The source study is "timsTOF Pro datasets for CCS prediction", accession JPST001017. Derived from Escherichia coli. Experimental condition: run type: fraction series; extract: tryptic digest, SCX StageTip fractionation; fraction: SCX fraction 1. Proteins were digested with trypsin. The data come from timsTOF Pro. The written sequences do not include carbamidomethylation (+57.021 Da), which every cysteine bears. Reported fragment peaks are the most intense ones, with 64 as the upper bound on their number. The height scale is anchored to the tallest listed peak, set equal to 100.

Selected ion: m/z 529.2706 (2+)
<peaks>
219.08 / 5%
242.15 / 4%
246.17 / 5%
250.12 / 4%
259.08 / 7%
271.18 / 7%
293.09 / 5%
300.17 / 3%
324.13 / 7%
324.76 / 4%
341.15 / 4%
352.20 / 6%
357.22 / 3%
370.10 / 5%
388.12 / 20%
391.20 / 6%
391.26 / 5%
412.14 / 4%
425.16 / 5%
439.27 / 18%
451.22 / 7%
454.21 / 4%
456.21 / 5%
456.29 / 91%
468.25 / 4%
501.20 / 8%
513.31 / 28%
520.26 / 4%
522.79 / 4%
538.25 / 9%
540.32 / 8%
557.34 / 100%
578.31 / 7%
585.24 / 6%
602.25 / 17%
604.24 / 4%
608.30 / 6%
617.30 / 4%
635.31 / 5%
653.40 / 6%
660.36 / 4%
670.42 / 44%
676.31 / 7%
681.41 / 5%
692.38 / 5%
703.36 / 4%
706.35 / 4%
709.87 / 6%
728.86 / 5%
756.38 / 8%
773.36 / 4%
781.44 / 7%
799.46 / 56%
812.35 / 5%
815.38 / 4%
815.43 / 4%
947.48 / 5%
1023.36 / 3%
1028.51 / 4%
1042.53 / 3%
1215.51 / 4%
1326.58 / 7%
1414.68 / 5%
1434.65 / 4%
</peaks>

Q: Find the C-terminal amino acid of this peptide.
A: Arginine [R].

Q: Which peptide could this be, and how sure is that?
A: (pyro)-QM(ox)EITPAIR (very strong, 99%)

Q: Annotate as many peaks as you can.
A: b2 = 259.08, y2-NH3 = 271.18, b3 = 388.12, y4-NH3 = 439.27, y4 = 456.29, b4 = 501.20, precursor-H2O++ = 520.26, b5-CH4SO = 538.25, y5 = 557.34, b5 = 602.25, y6 = 670.42, y7 = 799.46

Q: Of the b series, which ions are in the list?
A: b2, b3, b4 and b5.

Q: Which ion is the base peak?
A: At m/z 557.34: y5, corresponding to the last 5 residues (TPAIR), charge 1+.

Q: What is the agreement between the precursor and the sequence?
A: The error is -0.7 ppm, given a calculated m/z of 529.2710.